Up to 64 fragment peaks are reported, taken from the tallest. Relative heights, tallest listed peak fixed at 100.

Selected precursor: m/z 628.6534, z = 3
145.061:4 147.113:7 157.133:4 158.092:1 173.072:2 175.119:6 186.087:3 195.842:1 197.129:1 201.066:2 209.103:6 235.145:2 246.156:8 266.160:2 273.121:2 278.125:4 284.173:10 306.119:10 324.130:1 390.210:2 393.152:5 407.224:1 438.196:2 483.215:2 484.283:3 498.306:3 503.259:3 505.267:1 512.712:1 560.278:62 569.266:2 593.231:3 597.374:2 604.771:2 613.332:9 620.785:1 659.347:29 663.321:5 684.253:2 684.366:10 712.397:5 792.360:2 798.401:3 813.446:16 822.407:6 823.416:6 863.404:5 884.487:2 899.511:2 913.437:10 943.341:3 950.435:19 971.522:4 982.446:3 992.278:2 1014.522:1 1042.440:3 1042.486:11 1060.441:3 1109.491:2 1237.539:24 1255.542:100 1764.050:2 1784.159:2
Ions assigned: y1 at 147.113; y2-H2O at 266.160; y2 at 284.173; y7²⁺ at 407.224; b4 at 484.283; y4 at 498.306; y5 at 597.374; b5 at 613.332; b6 at 684.366; y6 at 712.397; b7 at 798.401; y7 at 813.446; y8 at 884.487; b8 at 913.437; y9 at 971.522; b9-H2O at 982.446
Peptide candidates: {"ERVVEANDSATDVTLHK": "99%"}
PTMs: none
Elemental formula: C78H130N24O30
Calculated mass: 1882.9385 Da
Precursor mass error: -0.1 ppm
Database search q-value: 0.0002
Source protein: Probable mitochondrial import inner membrane translocase subunit tin-44 (tin-44, O02161)
Residues: 196-212
Species: Caenorhabditis elegans
Observed mass: 1882.938 Da
Order not shown by the fragments: E1-V4, T14-L15

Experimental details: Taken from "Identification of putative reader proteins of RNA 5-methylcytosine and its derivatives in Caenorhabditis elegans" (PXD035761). This sample is of Caenorhabditis elegans origin. RNA pulldown study to find proteins that read 5-methylcytosine (m5C) and its oxidised derivatives (hm5C, hm5Cm, f5C) in C. elegans. Biotinylated RNA baits carrying modified cytosines in single-strand, double-strand and loop contexts were incubated with whole-worm lysates from gravid adults, with beads-only and unmodified-C baits as controls, in biological triplicate. Conditions of this sample: material: whole worm lysate, RNA bait pulldown; time: gravid adult; medium: NGM plates with E. coli HB101. Protease: trypsin. Spectrometer: Q Exactive. Note that fragments of known charge are reported as if singly charged.